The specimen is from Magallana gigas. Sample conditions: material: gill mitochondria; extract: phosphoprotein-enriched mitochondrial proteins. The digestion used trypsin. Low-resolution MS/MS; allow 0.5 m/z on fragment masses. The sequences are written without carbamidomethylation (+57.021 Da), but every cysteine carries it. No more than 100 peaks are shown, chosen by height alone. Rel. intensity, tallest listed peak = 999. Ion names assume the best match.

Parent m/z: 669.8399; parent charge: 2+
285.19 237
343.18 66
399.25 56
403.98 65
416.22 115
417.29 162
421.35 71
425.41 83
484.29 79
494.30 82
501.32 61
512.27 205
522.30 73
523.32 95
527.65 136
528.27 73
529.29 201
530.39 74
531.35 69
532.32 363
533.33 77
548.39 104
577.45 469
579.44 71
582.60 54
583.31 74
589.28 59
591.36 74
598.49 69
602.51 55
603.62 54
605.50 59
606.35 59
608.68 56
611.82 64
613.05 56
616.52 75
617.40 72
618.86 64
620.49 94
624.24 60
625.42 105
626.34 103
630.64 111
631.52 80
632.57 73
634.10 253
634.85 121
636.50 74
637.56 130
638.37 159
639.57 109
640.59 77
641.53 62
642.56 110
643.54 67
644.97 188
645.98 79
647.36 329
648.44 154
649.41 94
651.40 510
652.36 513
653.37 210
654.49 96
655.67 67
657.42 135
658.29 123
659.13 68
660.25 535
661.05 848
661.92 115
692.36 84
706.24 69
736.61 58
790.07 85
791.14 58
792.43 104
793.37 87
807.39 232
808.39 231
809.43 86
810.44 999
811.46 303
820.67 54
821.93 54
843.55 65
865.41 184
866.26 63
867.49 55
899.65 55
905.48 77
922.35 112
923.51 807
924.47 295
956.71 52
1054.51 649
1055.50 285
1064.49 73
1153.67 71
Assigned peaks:
417.29 → y4
532.32 → y5 +D
647.36 → y6 +D
810.44 → y7 +Y
923.51 → y8 +L
1054.51 → y9 +M
1153.67 → y10 +V
577.45 → y10 2+
285.19 → b3 +ANV
416.22 → b4 +M
529.29 → b5 +L
692.36 → b6 +Y
807.39 → b7 +D
922.35 → b8 +D
1064.49 → b10 +AA
792.43 → y7-H2O
512.27 → b5-NH3
501.32 → a5
661.05 → parent-H2O 2+
530.39 → b5 13C
533.33 → y5 13C
648.44 → y6 13C
811.46 → y7 13C
924.47 → y8 13C
1055.50 → y9 13C
Ranked matches:
1. ANVMLYDDAAKK (99%)
Mass error: +0.2 ppm
Bond coverage: 8 of 11
Neutral mass: 1337.665 Da